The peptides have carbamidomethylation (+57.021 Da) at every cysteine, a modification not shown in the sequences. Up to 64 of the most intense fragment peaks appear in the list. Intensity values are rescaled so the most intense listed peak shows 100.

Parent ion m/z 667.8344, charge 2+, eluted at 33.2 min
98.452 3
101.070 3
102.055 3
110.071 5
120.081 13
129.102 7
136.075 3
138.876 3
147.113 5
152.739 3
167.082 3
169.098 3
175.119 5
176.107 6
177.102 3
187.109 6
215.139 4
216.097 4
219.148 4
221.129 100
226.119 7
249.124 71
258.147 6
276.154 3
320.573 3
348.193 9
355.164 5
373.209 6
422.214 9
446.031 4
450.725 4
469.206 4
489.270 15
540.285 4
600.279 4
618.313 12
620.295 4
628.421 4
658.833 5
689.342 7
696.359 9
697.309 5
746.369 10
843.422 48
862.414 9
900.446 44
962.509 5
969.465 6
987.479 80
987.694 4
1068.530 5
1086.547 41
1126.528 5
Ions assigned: y1 147.113, y2 276.154, y5 489.270, y6 618.313, y7 689.342, y8 746.369, y9 843.422, y9^2+ 422.214, y10 900.446, y10^2+ 450.725, y11 987.479, y12 1086.547, b2 249.124, b3 348.193, y1-18 129.102, y2-18 258.147, y11-18 969.465, y12-18 1068.530, a2 221.129, precursor-18^2+ 658.833, VS-18 internal 169.098, VS internal 187.109, PGA internal 226.119, PGAE internal 355.164, PGAEGG internal 469.206, imm. E 102.055, imm. F 120.081
Best candidate: TFVSGPGAEGGVEK (confidence 99%)
Modifications: none; Elemental formula: C58H91N15O21; Calculated mass: 1333.6514 Da; Mass error: +2.1 ppm; Share of listed intensity explained: 82%; Backbone bonds with an ion: 10 of 13; Source protein: Dynein light intermediate chain (TGME49_247600, S8ERU0); Protein positions: 603-616; Neutral mass: 1333.654 Da

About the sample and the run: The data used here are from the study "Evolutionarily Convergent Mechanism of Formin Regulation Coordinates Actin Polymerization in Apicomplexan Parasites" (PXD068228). This one is from Toxoplasma gondii ME49. Recorded for this sample: strain: ME49; extract: in-gel tryptic digest. Proteolysis: trypsin. The spectra were recorded on Orbitrap Eclipse.